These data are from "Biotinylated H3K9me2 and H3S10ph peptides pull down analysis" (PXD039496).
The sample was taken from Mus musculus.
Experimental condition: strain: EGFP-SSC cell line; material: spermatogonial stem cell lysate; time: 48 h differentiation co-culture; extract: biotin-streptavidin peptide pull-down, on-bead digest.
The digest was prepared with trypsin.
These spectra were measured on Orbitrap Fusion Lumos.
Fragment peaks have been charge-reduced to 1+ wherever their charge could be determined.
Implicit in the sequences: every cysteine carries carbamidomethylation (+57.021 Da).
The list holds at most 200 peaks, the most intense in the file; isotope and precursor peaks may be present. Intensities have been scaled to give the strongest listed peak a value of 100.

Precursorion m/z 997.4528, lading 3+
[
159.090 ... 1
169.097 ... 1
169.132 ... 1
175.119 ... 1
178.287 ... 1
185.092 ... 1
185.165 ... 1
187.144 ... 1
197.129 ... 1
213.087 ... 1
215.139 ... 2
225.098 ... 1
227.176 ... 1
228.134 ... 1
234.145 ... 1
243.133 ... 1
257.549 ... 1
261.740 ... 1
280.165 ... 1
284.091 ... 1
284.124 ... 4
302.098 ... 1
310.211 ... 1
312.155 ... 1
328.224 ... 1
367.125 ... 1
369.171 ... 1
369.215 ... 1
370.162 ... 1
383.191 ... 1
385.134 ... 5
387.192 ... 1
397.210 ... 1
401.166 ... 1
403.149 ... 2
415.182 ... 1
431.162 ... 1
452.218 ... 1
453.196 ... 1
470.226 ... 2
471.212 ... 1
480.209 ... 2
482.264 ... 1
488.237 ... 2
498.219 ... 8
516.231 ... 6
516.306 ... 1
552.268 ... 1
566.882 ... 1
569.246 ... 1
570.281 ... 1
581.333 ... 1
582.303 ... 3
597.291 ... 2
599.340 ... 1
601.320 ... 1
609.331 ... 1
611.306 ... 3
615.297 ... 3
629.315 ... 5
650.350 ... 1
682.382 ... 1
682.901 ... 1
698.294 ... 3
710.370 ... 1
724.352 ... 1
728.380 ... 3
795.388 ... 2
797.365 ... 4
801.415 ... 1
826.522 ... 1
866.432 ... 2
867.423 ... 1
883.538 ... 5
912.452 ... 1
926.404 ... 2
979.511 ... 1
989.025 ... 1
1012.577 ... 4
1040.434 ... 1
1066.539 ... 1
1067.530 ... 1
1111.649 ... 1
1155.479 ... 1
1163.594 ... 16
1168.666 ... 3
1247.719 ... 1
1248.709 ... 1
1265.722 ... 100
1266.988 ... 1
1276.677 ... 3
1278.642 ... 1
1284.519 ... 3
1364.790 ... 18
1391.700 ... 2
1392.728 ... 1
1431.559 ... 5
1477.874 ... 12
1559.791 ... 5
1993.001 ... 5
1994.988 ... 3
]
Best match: SHCIAEVENDEM[Oxidation]PADLPSLAADFVESK - 99%
Modifications: oxidation on M12; Formula: C126H196N32O48S2; Calculated monoisotopic mass: 2989.3321 Da; Bond coverage: 21 of 26; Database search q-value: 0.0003; Taxon: Homo sapiens; Neutral mass: 2989.337 Da; Residues whose order the peaks leave open: S1-H2, P13-A14, F23-E25, S26-K27
Interpreted peaks:
* 225.098 = b2
* 234.145 = y2
* 284.124 = internal PAD
* 367.125 = b3-H2O
* 369.215 = internal PSLA
* 385.134 = b3
* 397.210 = internal PADL
* 431.162 = internal M[Oxidation]PAD
* 480.209 = b4-H2O
* 498.219 = b4
* 569.246 = b5
* 582.303 = y11(2+)
* 609.331 = y5
* 698.294 = b6
* 724.352 = y6
* 795.388 = y7
* 797.365 = b7
* 866.432 = y8
* 926.404 = b8
* 979.511 = y9
* 1040.434 = b9
* 1066.539 = y10
* 1155.479 = b10
* 1163.594 = y11
* 1276.677 = y12
* 1284.519 = b11
* 1391.700 = y13
* 1431.559 = b12
* 1559.791 = y15